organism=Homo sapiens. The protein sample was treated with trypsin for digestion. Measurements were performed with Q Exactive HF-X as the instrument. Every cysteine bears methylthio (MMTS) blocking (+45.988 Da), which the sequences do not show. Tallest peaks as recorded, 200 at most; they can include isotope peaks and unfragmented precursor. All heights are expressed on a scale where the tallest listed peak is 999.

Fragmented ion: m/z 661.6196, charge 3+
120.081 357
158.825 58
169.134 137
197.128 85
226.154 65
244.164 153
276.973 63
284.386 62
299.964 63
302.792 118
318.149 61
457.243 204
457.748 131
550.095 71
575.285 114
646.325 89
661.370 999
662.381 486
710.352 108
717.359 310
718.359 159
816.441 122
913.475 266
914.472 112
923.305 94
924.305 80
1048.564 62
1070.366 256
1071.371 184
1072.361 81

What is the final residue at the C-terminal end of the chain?
Residue: lysine (K).

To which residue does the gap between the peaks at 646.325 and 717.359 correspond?
It works out to 71.034, which fits alanine (A) (residue mass 71.037).

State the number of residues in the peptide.
Residue count: 17.

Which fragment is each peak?
y2 +PK = 244.16 | y5 +MEA = 575.29 | y6 +A = 646.33 | y7 +A = 717.36 | y8 +V = 816.44 | y9 +P = 913.48 | y9 2+ = 457.24 | b4 = 550.10 | b7 +PYL = 923.31 | b8 +F = 1070.37 | y2-H2O = 226.15 | int(PV-CO) = 169.13 | int(PV) = 197.13 | imm. F = 120.08 | y9 2+ isotope = 457.75 | y7 isotope = 718.36 | y9 isotope = 914.47 | b7 isotope = 924.31 | b8 isotope = 1071.37

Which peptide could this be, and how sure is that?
{"CCNHPYLFPVAAMEAPK": "99%"}